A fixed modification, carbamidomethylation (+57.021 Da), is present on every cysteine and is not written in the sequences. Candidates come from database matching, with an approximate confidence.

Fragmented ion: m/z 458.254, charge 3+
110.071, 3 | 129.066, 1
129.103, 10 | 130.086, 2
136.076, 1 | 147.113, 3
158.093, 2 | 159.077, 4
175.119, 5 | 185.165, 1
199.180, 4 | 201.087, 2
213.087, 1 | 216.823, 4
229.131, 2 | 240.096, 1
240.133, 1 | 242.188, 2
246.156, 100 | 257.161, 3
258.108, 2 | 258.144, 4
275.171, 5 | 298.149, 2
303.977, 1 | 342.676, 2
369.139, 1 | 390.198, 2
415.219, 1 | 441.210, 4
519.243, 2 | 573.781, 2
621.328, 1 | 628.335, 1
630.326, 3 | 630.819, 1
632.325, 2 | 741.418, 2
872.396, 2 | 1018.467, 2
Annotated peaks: 147.113 y1 +K, 275.171 y2 +Q, 390.198 y3 +D, 519.243 y4 +E, 632.325 y5 +I, 1018.467 y8 +EQE, 573.781 y9^2 +K, 630.326 y10^2 +L, 741.418 b6, 129.103 y1-H2O, 130.086 y1-NH3, 257.161 y2-H2O, 258.144 y2-NH3, 872.396 y7-NH3, 621.328 y10-H2O^2, 199.180 a2
Possible sequences:
- LLKEQEIEDQK (0.90)
Modified residues: none | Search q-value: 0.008 | From protein: Serine palmitoyltransferase 1 (SPTLC1, O15269) | Observed mass: 1371.740 Da

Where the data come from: Taxonomy: Homo sapiens. The protease used was trypsin. Instrument used: Q Exactive. Fragmentation used: HCD.